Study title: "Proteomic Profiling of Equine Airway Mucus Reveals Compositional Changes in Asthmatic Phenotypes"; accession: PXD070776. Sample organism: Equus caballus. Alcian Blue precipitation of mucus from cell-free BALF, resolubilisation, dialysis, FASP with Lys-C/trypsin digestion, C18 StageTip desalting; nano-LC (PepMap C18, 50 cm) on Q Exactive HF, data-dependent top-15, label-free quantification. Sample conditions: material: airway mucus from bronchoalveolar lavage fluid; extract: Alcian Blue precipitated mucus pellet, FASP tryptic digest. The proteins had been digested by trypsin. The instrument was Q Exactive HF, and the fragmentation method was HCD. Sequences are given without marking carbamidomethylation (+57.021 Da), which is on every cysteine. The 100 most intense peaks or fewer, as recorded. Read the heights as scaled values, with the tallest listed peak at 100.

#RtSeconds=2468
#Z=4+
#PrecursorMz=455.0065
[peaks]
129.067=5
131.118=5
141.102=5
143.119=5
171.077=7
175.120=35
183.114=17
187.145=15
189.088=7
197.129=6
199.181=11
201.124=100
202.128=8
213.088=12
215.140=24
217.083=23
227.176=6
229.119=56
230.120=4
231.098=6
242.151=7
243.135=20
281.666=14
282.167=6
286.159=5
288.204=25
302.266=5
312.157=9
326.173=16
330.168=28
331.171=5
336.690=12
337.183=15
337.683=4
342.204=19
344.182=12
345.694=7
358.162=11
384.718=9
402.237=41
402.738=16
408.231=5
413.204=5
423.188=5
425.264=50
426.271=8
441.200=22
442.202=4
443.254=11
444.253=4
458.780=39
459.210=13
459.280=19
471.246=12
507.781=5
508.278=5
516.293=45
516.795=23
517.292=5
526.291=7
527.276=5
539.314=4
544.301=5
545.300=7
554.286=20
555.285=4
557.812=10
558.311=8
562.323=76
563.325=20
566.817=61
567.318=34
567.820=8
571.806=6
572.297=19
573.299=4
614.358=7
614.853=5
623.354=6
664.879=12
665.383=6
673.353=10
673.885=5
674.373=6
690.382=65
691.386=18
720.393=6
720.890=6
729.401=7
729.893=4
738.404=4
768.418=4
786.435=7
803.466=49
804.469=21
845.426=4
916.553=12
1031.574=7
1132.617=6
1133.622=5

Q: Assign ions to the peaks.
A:
* 175.12 = y1
* 288.20 = y2
* 425.26 = y3
* 562.32 = y4
* 281.67 = y4(2+)
* 690.38 = y5
* 345.69 = y5(2+)
* 803.47 = y6
* 402.24 = y6(2+)
* 916.55 = y7
* 458.78 = y7(2+)
* 1031.57 = y8
* 516.29 = y8(2+)
* 1132.62 = y9
* 566.82 = y9(2+)
* 623.35 = y10(2+)
* 673.89 = y11(2+)
* 738.40 = y12(2+)
* 229.12 = b2
* 342.20 = b3
* 471.25 = b4
* 572.30 = b5
* 786.44 = b7
* 545.30 = y4-NH3
* 673.35 = y5-NH3
* 337.18 = y5-NH3(2+)
* 507.78 = y8-NH3(2+)
* 557.81 = y9-H2O(2+)
* 614.36 = y10-H2O(2+)
* 664.88 = y11-H2O(2+)
* 729.40 = y12-H2O(2+)
* 729.89 = y12-NH3(2+)
* 554.29 = b5-H2O
* 768.42 = b7-H2O
* 201.12 = a2
* 443.25 = a4
* 544.30 = a5
* 187.15 = int TL-CO
* 189.09 = int TD-CO
* 197.13 = int TL-H2O
* 199.18 = int IL-CO
* 213.09 = int ET-H2O
* 215.14 = int TL
* 217.08 = int TD
* 227.18 = int IL
* 231.10 = int ET
* 242.15 = int LQ
* 243.14 = int LE
* 312.16 = int LTD-H2O
* 326.17 = int LET-H2O
* 330.17 = int LTD
* 344.18 = int LET
* 358.16 = int DLE
* 459.21 = int DLET
* 202.13 = a2 isotope
* 230.12 = b2 isotope
* 282.17 = y4(2+) isotope
* 331.17 = int LTD isotope
* 337.68 = y5-NH3(2+) isotope
* 402.74 = y6(2+) isotope
* 426.27 = y3 isotope
* 444.25 = a4 isotope
* 459.28 = y7(2+) isotope
* 508.28 = y8-NH3(2+) isotope
* 516.80 = y8(2+) isotope
* 517.29 = y8(2+) 2nd isotope
* 555.29 = b5-H2O isotope
* 558.31 = y9-H2O(2+) isotope
* 563.33 = y4 isotope
* 567.32 = y9(2+) isotope
* 567.82 = y9(2+) 2nd isotope
* 573.30 = b5 isotope
* 665.38 = y11-H2O(2+) isotope
* 691.39 = y5 isotope
* 804.47 = y6 isotope
* 1133.62 = y9 isotope

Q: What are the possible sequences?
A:
#1 LDLETLTDILQHHIR (99%)

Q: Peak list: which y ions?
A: y1, y2, y3, y4, y5, y6, y7, y8, y9, y10, y11 and y12.

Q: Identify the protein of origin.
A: Arylamine N-acetyltransferase 1 (LOC100049837, F6TPL7), residues 29 to 43.